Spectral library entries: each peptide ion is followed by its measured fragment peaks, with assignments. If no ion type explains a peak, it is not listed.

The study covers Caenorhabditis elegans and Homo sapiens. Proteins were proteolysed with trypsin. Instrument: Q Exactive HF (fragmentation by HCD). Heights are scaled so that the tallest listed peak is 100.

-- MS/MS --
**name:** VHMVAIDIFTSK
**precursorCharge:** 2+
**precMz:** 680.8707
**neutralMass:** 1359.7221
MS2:
110.072  29 imm. H
120.081  20 imm. F
129.103  17 y_1-H2O
130.087  9 y_1-NH3
147.113  17 y_1
157.134  9 internal AI-CO
185.128  10 internal AI
189.088  12 internal TS
209.140  21 a_2
234.145  16 y_2
237.135  100 b_2
269.107  14 internal HM
300.158  8 internal AID
335.192  15 y_3
368.175  48 b_3
482.262  16 y_4
595.347  11 y_5
631.334  10 y_11^2+
894.498  11 y_8
993.567  17 y_9
1124.601  21 y_10
Confidence in the match: firm

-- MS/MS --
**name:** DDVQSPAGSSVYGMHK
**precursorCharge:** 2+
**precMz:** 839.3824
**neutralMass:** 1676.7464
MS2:
129.103  48 y_1-H2O
130.086  23 y_1-NH3
147.113  38 y_1
216.098  24 internal AGS
226.118  20 internal PAG
231.061  27 b_2
284.172  22 y_2
330.130  52 b_3
458.193  15 b_4
472.234  26 y_4
545.221  17 b_5
635.294  24 y_5
965.450  22 y_9
1133.541  100 y_11
1220.584  52 y_12
Confidence in the match: firm

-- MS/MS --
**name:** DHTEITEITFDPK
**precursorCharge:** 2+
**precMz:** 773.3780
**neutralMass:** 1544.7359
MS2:
110.072  12 imm. H
120.081  9 imm. F
129.102  22 y_1-H2O
130.086  7 y_1-NH3
147.113  19 y_1
225.099  15 a_2
226.155  20 y_2-H2O
231.097  8 internal TE
244.166  100 y_2
253.093  87 b_2
336.129  10 b_3-H2O
344.183  8 internal TEI
354.140  15 b_3
359.192  7 y_3
465.173  10 b_4-H2O
483.184  16 b_4
596.270  9 b_5
808.349  8 b_7-H2O
826.358  7 b_7
950.483  8 y_8
1293.659  7 y_11
Confidence in the match: firm

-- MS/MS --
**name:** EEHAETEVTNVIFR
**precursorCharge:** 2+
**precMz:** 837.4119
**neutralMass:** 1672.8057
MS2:
120.081  14 imm. F
175.119  33 y_1
181.110  13 internal HA-CO
201.124  13 internal VT
209.104  41 internal HA
239.114  18 internal EH-CO
267.110  13 internal EH
320.136  12 internal EHA-H2O
322.187  13 y_2
338.144  13 internal EHA
378.141  67 b_3-H2O
396.151  81 b_3
435.272  12 y_3
449.179  22 b_4-H2O
467.188  32 b_4
578.220  15 b_5-H2O
596.229  16 b_5
699.364  16 y_12-H2O^2+
708.368  60 y_12^2+
749.438  28 y_6
828.411  27 parent-H2O^2+
848.502  29 y_7
977.544  31 y_8
1078.591  62 y_9
1189.619  14 y_10-H2O
1207.634  100 y_10
1278.670  88 y_11
Confidence in the match: firm

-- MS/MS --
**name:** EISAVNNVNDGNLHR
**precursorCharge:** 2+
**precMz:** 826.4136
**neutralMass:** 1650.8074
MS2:
159.077  23 internal SA
175.119  73 y_1
201.123  16 internal IS
215.139  80 a_2
225.123  16 b_2-H2O
229.093  15 internal NN
240.134  13 internal SAV-H2O
243.133  34 b_2
258.144  21 internal SAV
312.155  30 b_3-H2O
330.165  19 b_3
383.194  55 b_4-H2O
401.204  21 b_4
596.327  82 y_5
711.349  28 y_6
924.468  33 y_8
1021.481  19 y_9-NH3
1038.506  43 y_9
1135.519  24 y_10-NH3
1152.553  100 y_10
1251.611  41 y_11
1322.651  13 y_12
1409.699  32 y_13
Confidence in the match: firm